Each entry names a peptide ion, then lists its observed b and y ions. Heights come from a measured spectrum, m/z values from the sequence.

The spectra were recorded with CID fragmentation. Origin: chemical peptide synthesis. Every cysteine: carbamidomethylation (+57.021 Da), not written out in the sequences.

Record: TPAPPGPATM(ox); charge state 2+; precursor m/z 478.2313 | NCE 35
790.409, 100 = b_9
689.362, 88 = b_8
267.101, 61 = y_2
166.053, 57 = y_1
686.318, 55 = y_7
270.145, 34 = b_3
435.191, 34 = y_4
521.272, 26 = b_6
589.265, 26 = y_6
367.198, 20 = b_4
464.250, 20 = b_5
492.212, 17 = y_5
199.108, 9 = b_2
338.138, 3 = y_3
618.325, 3 = b_7
757.355, 3 = y_8

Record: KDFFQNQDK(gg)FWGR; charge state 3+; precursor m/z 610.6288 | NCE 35
565.288, 100 = y_4
851.392, 89 = y_12 2+
418.220, 66 = y_3
582.781, 43 = y_8 2+
404.217, 32 = y_5 2+
793.879, 31 = y_11 2+
232.140, 30 = y_2
922.453, 25 = y_6
720.344, 20 = y_10 2+
538.266, 19 = b_4
666.325, 19 = b_5
807.426, 18 = y_5
461.730, 16 = y_6 2+
633.299, 16 = b_9 2+
1023.453, 14 = b_8
799.873, 13 = b_11 2+
391.198, 12 = b_3
706.833, 12 = b_10 2+
780.367, 12 = b_6
244.129, 9 = b_2
390.687, 9 = b_6 2+
454.717, 9 = b_7 2+
908.426, 9 = b_7
525.759, 7 = y_7 2+
646.810, 6 = y_9 2+
828.384, 6 = b_12 2+
1050.512, 4 = y_7
333.666, 3 = b_5 2+
512.230, 3 = b_8 2+
1164.554, 3 = y_8
283.148, 2 = y_4 2+

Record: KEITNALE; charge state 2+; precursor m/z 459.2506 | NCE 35
770.441, 100 = b_7
657.357, 35 = b_6
148.060, 29 = y_1
385.724, 24 = b_7 2+
371.229, 17 = b_3
261.145, 11 = y_2
547.272, 8 = y_5
329.182, 6 = b_6 2+
586.320, 5 = b_5
332.182, 4 = y_3
446.225, 4 = y_4
472.277, 4 = b_4
258.145, 3 = b_2
660.356, 2 = y_6

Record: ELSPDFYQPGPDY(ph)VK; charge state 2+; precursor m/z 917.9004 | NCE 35
855.365, 100 = y_7
753.321, 60 = y_12 2+
796.837, 32 = y_13 2+
980.436, 21 = b_8
1146.487, 14 = y_9
852.377, 11 = b_7
853.379, 6 = y_14 2+
1293.555, 6 = y_10
1505.635, 6 = y_12
701.291, 5 = y_5
758.312, 5 = y_6
689.314, 3 = b_6
489.211, 2 = y_3
983.423, 2 = y_8
1077.489, 2 = b_9
542.246, 1 = b_5
647.281, 1 = y_10 2+
1134.510, 1 = b_10
1688.688, 1 = b_14

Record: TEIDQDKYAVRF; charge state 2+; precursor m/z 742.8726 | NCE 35
627.828, 100 = y_10 2+
655.356, 38 = y_5
783.451, 38 = y_6
660.333, 32 = b_11 2+
492.293, 29 = y_4
571.285, 26 = y_9 2+
1026.537, 24 = y_8
1141.564, 23 = y_9
898.478, 20 = y_7
322.187, 14 = y_2
513.772, 11 = y_8 2+
702.294, 11 = b_6
993.452, 10 = b_8
231.098, 9 = b_2
1254.648, 9 = y_10
421.256, 8 = y_3
1163.558, 8 = b_10
459.209, 7 = b_4
692.349, 7 = y_11 2+
344.182, 4 = b_3
830.389, 4 = b_7
1064.490, 4 = b_9
587.267, 3 = b_5

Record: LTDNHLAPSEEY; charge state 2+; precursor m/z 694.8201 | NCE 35
765.389, 100 = b_7
624.251, 90 = y_5
604.283, 53 = b_11 2+
1078.516, 15 = b_10
1207.559, 5 = b_11
539.762, 4 = b_10 2+
581.268, 4 = b_5
949.474, 3 = b_9
311.124, 2 = y_2
444.209, 2 = b_4
862.442, 2 = b_8
1174.501, 2 = y_10
527.198, 1 = y_4
808.372, 1 = y_7

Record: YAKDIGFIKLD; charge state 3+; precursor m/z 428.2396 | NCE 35
488.308, 100 = y_4
318.192, 49 = y_5 2+
398.205, 42 = b_7 2+
524.805, 39 = y_9 2+
635.376, 39 = y_5
575.337, 37 = b_10 2+
648.335, 35 = b_6
375.224, 33 = y_3
560.324, 33 = y_10 2+
346.703, 26 = y_6 2+
363.203, 23 = b_3
403.245, 18 = y_7 2+
235.108, 16 = b_2
244.658, 16 = y_4 2+
591.314, 14 = b_5
324.671, 12 = b_6 2+
795.404, 12 = b_7
478.230, 11 = b_4
692.398, 11 = y_6
134.045, 7 = y_1
296.160, 7 = b_5 2+
460.758, 5 = y_8 2+
239.618, 4 = b_4 2+
247.129, 4 = y_2
454.747, 4 = b_8 2+

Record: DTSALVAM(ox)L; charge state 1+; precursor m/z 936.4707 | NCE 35
805.376, 100 = b_8
658.341, 63 = b_7
587.304, 60 = b_6
449.243, 12 = y_4
562.327, 12 = y_5
488.235, 11 = b_5
720.396, 9 = y_7
633.364, 7 = y_6
350.174, 5 = y_3
375.151, 2 = b_4
279.137, 1 = y_2

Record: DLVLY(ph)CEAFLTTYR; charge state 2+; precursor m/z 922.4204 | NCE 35
540.278, 100 = y_4
1304.563, 67 = b_10
808.365, 58 = y_12 2+
758.831, 54 = y_11 2+
800.430, 52 = y_6
653.362, 48 = y_5
1191.479, 48 = b_9
1403.570, 47 = y_10
871.467, 45 = y_7
1160.541, 44 = y_9
1516.654, 40 = y_11
1044.411, 37 = b_8
439.230, 35 = y_3
844.331, 27 = b_6
1405.611, 25 = b_11
1000.510, 22 = y_8
684.300, 19 = b_5
864.907, 18 = y_13 2+
702.289, 11 = y_10 2+
973.374, 11 = b_7
1669.722, 10 = b_13
338.182, 7 = y_2
441.271, 7 = b_4
328.187, 6 = b_3
580.774, 5 = y_9 2+
1506.659, 3 = b_12
1615.723, 2 = y_12
500.759, 1 = y_8 2+